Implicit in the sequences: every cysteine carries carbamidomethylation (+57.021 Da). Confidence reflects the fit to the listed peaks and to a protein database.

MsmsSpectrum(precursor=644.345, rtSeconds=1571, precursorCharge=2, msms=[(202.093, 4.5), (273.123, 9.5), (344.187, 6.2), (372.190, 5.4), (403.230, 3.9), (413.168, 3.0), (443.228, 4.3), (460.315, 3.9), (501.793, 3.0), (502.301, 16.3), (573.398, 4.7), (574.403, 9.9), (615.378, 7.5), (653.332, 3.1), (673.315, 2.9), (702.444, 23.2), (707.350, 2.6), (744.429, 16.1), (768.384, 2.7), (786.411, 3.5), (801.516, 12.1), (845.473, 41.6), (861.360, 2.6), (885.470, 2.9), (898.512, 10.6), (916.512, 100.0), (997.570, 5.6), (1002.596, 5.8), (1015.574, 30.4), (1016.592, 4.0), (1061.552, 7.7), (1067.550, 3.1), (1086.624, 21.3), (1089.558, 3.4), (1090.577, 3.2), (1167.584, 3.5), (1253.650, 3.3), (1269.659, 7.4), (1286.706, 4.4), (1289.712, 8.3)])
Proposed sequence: SNAVATELVLDR
ID confidence: 0.90
Also possible: none
Mods: none
Monoisotopic mass: 1286.6830 Da
Share of listed intensity explained: 68%
Backbone bonds with an ion: 8 of 11
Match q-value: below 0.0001
Residues the ladder does not order: S1-N2, L10-R12
What each peak is: 273.12 [b3], 372.19 [b4], 403.23 [y3], 443.23 [b5], 502.30 [y4], 615.38 [y5], 673.32 [b7], 744.43 [y6], 768.38 [b8-18], 786.41 [b8], 845.47 [y7], 885.47 [b9], 898.51 [y8-18], 916.51 [y8], 997.57 [y9-18], 1015.57 [y9], 1086.62 [y10]

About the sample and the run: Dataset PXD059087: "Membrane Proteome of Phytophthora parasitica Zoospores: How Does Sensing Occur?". The sample derives from Phytophthora nicotianae. Sample details: material: zoospore flagella membrane fraction; time: zoospore stage; medium: V8 liquid medium, then 2% water agar for 7 days, zoospores released in water; extract: membrane-enriched (Mem-PER), SDS-PAGE gel band in-gel tryptic digest. Enzyme used for proteolysis: trypsin. Instrument for these spectra: timsTOF Pro.